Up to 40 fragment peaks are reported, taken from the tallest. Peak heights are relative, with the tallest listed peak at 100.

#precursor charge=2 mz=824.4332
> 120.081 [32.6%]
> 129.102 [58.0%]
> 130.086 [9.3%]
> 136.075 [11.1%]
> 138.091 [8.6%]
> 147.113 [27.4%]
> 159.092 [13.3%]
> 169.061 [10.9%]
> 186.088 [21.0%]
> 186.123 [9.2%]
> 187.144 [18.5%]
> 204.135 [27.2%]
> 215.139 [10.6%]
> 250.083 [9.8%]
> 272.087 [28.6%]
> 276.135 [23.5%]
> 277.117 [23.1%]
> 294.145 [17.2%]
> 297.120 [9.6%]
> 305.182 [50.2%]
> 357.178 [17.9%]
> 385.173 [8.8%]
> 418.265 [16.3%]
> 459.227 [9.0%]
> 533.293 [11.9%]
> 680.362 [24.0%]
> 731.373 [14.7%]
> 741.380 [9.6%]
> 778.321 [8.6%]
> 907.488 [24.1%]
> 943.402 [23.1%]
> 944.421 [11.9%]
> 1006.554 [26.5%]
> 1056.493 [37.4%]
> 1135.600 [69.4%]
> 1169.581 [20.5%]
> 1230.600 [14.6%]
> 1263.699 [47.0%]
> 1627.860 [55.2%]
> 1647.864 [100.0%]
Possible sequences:
1) [Formyl]-ENIKEVNIFDITGK: 0.85
PTMs: formylation on the N-terminus
Molecular formula: C73H118N18O25
Explained intensity: 66%
Backbone bonds with an ion: 11 of 13
From protein: T9SS sorting signal type C domain-containing protein (SAMN05444388_1341, A0A1M5WDX0)
Position in protein: 405-418
Taxon: Flavobacterium johnsoniae
Measured neutral mass: 1646.852 Da
Ion assignments: precursor = 1647.864; y10 = 1135.600; y1-H2O = 129.102; y3 = 305.182; y11 = 1263.699; Imm-F = 120.081; b2 = 272.087; y1 = 147.113; y2 = 204.135; y9 = 1006.554; y8 = 907.488; y6 = 680.362; int(IT-CO) = 187.144; a3 = 357.178; y4 = 418.265; b10 = 1230.600; y5 = 533.293; int(IT) = 215.139; b6 = 741.380; y1-NH3 = 130.086; y2-H2O = 186.123; b3 = 385.173

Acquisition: The sample is from Flavobacterium johnsoniae. Recorded for this sample: strain: CJ1827 (streptomycin-resistant derivative of ATCC 17061); material: cell lysate; medium: Casitone Yeast Extract (CYE); extract: anti-GFP co-immunoprecipitation after DSSO cross-linking. The peptides result from digestion with trypsin. MS instrument: Q Exactive Plus. Peaks come from MaxQuant's processed lists, in which most multiply charged fragments are given as 1+.